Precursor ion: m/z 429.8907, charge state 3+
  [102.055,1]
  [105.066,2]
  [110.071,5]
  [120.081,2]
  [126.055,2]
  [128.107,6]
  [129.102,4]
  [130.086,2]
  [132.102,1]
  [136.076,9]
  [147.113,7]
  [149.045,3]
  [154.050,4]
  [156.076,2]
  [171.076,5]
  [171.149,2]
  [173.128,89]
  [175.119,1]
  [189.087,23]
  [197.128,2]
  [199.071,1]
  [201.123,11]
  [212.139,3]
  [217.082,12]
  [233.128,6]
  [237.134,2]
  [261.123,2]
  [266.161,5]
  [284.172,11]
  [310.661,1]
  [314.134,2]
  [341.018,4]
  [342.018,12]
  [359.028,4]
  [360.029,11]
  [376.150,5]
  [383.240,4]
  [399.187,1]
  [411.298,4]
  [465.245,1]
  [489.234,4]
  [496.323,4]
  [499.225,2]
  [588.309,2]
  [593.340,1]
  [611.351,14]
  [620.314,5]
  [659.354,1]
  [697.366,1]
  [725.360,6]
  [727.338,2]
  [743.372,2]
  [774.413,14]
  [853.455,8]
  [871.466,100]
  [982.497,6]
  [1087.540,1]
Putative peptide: SISEPYDLVHK (confidence 99%)
Mods: none; Error: -0.3 ppm; Matched intensity: 81%; Bonds covered: 8 of 10; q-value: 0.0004; Precursor neutral mass: 1286.650 Da
Peak identities: [(871.47, "y7"), (173.13, "a2"), (189.09, "internal-SE-CO"), (774.41, "y6"), (611.35, "y5"), (217.08, "internal-SE"), (201.12, "b2"), (284.17, "y2"), (136.08, "Imm-Y"), (853.46, "y7-H2O"), (147.11, "y1"), (233.13, "internal-PY-CO"), (982.50, "y8-H2O"), (725.36, "internal-PYDLVH"), (376.15, "internal-PYD"), (110.07, "Imm-H"), (266.16, "y2-H2O"), (129.10, "y1-H2O"), (496.32, "y4"), (489.23, "internal-PYDL"), (383.24, "y3"), (261.12, "internal-PY"), (130.09, "y1-NH3"), (314.13, "internal-SEP"), (237.13, "internal-VH"), (593.34, "y5-H2O"), (399.19, "b4-H2O"), (1087.54, "y9"), (199.07, "internal-SE-H2O"), (102.06, "Imm-E"), (465.25, "internal-DLVH")]

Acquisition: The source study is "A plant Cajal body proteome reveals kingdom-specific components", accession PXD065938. The sample material stems from Nicotiana benthamiana. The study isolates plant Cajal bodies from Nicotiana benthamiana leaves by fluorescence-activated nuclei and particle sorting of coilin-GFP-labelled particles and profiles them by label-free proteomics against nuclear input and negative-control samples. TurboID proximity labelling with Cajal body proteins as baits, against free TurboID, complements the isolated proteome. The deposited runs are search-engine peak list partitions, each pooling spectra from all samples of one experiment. Digest: trypsin. Note that fragments of known charge are reported as if singly charged.